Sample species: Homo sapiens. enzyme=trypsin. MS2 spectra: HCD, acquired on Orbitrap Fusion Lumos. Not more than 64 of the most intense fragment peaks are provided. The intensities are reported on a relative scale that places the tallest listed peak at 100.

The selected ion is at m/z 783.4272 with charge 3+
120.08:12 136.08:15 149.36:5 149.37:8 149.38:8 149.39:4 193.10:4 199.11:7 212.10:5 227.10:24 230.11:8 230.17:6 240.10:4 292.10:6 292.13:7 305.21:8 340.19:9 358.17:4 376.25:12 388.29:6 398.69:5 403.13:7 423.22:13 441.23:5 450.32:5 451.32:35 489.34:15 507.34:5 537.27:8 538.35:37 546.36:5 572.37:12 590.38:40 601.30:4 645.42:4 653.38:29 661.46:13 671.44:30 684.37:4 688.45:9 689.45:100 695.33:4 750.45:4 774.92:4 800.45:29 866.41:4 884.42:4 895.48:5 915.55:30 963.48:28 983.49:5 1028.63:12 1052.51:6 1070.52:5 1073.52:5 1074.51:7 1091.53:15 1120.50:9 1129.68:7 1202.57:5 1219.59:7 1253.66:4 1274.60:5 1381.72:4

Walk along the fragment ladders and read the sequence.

The precursor appears at m/z 783.4272 with charge 3+; its neutral mass is 2347.260 Da.

y ladder (C-terminus first), start = water + proton (19.018):
y1 451.32: +432.30 = K(+304.21)
y2 538.35: +87.03 = S
y3 653.38: +115.03 = D
y4 800.45: +147.07 = F
y5 963.48: +163.03 = M(+31.99)
y6 1091.53: +128.05 = Q
y7 1219.59: +128.06 = Q
The whole peptide (MH+) lies 1128.68 above the last y ion, matching an unassigned stretch

Stepping through the b ions from the N-terminus, beginning from a proton (1.007):
b1 376.25: +375.24 = A with the terminal +304.21
b2 489.34: +113.09 = L/I
b3 590.38: +101.04 = T
b4 689.45: +99.07 = V
b6 915.55: +226.10 = a gap consistent with E + P
b7 1028.63: +113.08 = L/I
b8 1129.68: +101.05 = T

These steps get as far as [+304.2071]-ALTV{226.10}LTQQM[+31.9898]FDSK[+304.2071], leaving the gaps open. Leu and Ile weigh the same, so both are written L.

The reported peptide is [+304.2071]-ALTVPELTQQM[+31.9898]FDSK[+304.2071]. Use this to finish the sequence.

PE weighs 226.095, for the gap of 226.10.
Total: 2347.259 Da calculated, 2347.260 Da from the precursor.

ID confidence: 0.90
Annotated peaks: 451.32 y1, 538.35 y2, 653.38 y3, 800.45 y4, 963.48 y5, 1091.53 y6, 1219.59 y7, 376.25 b1, 489.34 b2, 590.38 b3, 689.45 b4, 915.55 b6, 1028.63 b7, 1129.68 b8, 1073.52 y6-H2O, 1074.51 y6-NH3, 537.27 y6-H2O²⁺, 1202.57 y7-NH3, 601.30 y7-H2O²⁺, 572.37 b3-H2O, 671.44 b4-H2O, 661.46 a4, 199.11 internal PE-CO, 212.10 internal TQ-H2O, 227.10 internal PE, 230.11 internal TQ, 292.10 internal QM[+31.9898], 340.19 internal PEL, 358.17 internal TQQ, 441.23 internal PELT, 120.08 immonium F, 305.21 cleaved tag